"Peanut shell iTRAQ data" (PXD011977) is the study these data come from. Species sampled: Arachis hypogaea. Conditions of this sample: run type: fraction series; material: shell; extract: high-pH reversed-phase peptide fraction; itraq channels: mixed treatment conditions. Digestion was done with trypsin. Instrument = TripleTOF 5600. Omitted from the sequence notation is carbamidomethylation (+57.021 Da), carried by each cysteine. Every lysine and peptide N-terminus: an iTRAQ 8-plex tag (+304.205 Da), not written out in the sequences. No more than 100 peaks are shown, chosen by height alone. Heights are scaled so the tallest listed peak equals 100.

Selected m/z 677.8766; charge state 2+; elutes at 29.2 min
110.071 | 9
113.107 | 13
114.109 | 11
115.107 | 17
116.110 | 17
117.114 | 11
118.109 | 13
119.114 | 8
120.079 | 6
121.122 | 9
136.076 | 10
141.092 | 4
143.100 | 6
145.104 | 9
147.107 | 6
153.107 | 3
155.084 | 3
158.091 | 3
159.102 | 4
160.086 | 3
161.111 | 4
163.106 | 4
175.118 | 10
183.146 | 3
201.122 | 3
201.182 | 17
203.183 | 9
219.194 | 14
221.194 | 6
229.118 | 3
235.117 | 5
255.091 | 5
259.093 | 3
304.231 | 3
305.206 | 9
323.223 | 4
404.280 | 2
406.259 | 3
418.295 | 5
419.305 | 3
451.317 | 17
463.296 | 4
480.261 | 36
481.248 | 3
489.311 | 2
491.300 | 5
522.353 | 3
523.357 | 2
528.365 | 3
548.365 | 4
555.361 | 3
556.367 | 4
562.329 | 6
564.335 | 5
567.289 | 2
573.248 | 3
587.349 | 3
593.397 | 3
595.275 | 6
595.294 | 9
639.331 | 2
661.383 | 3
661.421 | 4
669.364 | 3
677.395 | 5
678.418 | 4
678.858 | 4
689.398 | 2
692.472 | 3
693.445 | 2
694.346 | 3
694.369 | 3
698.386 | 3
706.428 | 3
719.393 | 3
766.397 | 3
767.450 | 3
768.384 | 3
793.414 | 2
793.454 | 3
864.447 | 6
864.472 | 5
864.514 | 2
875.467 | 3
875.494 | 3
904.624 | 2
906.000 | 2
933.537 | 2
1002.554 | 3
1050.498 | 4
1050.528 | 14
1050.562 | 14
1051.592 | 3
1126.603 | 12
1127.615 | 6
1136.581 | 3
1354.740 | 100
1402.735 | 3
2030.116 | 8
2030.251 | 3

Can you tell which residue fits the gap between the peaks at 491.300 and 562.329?
The observed gap, 71.029, agrees with the residue mass of alanine (A), 71.037.

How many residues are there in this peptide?
The peptide is 9 residues long.

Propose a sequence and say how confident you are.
{"WAVVN[+0.9840]FSAR": "99%"}

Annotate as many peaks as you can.
113.107 is reporter ion, 114.109 is reporter ion, 115.107 is reporter ion, 116.110 is reporter ion, 117.114 is reporter ion, 118.109 is reporter ion, 119.114 is reporter ion, 121.122 is reporter ion, 158.091 is y1-NH3, 175.118 is y1, 463.296 is a1, 480.261 is y4, 491.300 is b1, 562.329 is b2, 595.275 is y5, 661.383 is b3, 669.364 is precursor-NH3++, 694.346 is y6, 793.414 is y7, 864.447 is y8, 875.494 is b5, 1354.740 is precursor

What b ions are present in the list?
b1, b2, b3 and b5.

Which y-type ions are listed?
y1, y4, y5, y6, y7 and y8.

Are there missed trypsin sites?
No.

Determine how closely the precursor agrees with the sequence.
With a calculated m/z of 677.8747, the error comes to +2.8 ppm.